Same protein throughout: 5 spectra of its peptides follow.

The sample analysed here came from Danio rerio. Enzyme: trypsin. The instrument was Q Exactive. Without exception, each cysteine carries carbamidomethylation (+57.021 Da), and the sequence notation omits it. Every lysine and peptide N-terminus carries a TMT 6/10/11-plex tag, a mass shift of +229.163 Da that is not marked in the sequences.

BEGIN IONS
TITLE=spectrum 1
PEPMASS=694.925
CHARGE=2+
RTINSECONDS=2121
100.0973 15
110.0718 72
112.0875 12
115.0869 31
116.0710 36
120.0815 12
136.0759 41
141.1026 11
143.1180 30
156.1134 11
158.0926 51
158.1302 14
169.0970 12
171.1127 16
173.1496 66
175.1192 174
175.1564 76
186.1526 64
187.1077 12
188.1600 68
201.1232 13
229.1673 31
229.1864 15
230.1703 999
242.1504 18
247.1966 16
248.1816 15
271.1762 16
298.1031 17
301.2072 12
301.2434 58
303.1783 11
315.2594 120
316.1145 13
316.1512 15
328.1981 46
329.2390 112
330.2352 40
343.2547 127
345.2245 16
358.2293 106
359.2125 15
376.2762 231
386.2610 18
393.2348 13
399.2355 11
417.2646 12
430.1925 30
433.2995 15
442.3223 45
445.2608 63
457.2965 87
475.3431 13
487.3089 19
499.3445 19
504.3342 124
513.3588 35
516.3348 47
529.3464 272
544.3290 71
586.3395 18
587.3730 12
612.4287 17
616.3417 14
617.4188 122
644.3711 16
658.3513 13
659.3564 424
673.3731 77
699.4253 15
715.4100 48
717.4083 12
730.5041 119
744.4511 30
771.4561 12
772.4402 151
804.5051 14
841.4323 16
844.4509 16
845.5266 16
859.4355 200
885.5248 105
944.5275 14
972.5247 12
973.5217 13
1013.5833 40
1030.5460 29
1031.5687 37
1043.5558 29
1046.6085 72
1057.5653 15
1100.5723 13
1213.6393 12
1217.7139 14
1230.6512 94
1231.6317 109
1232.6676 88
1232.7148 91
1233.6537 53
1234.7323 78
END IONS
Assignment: LNSDILQK
Conf.: very high, 99%
Matched peaks:
m/z 376.28: y1
m/z 504.33: y2
m/z 617.42: y3
m/z 730.50: y4
m/z 845.53: y5
m/z 1046.61: y7
m/z 343.25: b1
m/z 457.30: b2
m/z 544.33: b3
m/z 659.36: b4
m/z 772.44: b5
m/z 885.52: b6
m/z 1013.58: b7
m/z 487.31: y2-NH3
m/z 315.26: a1
m/z 516.33: a3
m/z 316.15: internal SDI
m/z 430.19: internal NSDI
m/z 230.17: tag ion
Further peaks fit a co-eluting peptide: QSVEADIAGLR, charge 2, m/z 694.39; its peaks: y1 175.12, y3 345.22, b2 445.26, y5 529.35, y6 644.37, b4 673.37, y7 715.41, y8 844.45, b6 859.44, b7 972.52, y10 1030.55, b8 1043.56, b9 1100.57

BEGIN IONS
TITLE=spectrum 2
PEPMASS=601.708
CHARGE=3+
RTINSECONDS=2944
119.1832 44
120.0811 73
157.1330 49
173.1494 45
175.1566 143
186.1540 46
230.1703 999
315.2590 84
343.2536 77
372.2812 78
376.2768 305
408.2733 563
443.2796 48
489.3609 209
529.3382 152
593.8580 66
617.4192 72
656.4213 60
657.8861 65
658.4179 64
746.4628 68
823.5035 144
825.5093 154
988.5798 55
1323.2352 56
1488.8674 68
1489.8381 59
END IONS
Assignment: IKDLEEQLK
Conf.: very high, 99%
Matched peaks:
m/z 376.28: y1
m/z 489.36: y2
m/z 617.42: y3
m/z 746.46: y4
m/z 988.58: y6
m/z 343.25: b1
m/z 408.27: b3++
m/z 529.34: b5++
m/z 593.86: b6++
m/z 657.89: b7++
m/z 315.26: a1
m/z 230.17: tag ion

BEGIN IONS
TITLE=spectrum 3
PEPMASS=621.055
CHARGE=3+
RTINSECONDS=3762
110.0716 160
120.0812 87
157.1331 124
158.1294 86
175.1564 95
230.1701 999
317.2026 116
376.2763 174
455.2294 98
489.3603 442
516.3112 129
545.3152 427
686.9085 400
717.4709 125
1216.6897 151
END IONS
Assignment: SLDKEILDLK
Conf.: very high, 99%
Matched peaks:
m/z 376.28: y1
m/z 489.36: y2
m/z 717.47: y4
m/z 317.20: b1
m/z 545.32: b3
m/z 516.31: b5++
m/z 686.91: b8++
m/z 230.17: tag ion

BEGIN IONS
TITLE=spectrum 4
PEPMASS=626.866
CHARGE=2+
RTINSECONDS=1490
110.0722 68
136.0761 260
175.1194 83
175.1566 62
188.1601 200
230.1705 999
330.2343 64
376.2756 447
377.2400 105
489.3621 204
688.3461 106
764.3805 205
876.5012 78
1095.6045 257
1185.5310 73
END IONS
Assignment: FTGNDLK
Conf.: high, 95%
Matched peaks:
m/z 376.28: y1
m/z 489.36: y2
m/z 876.50: y6
m/z 377.24: b1
m/z 764.38: b5
m/z 230.17: tag ion

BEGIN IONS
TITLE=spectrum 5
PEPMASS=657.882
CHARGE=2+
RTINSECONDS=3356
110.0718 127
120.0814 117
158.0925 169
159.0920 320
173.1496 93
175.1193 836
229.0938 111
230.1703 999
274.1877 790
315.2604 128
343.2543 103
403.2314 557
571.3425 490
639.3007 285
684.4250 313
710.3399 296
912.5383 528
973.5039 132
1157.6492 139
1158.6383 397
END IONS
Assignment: INNLIDEVR
Conf.: very high, 99%
Matched peaks:
m/z 175.12: y1
m/z 274.19: y2
m/z 403.23: y3
m/z 343.25: b1
m/z 571.34: b3
m/z 684.43: b4
m/z 912.54: b6
m/z 158.09: y1-NH3
m/z 315.26: a1
m/z 229.09: internal NN
m/z 230.17: tag ion

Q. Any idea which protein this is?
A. Uncharacterized protein si:ch211-14a17.10 isoform X1 (si:ch211-14a17.10, A0AC58HQF3).

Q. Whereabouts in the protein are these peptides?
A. SLDKEILDLK (269-278), IKDLEEQLK (600-608), INNLIDEVR (635-643), LNSDILQK (715-722), FTGNDLK (1303-1309).

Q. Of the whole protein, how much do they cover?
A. In residues: 43 of 1344, or 3%.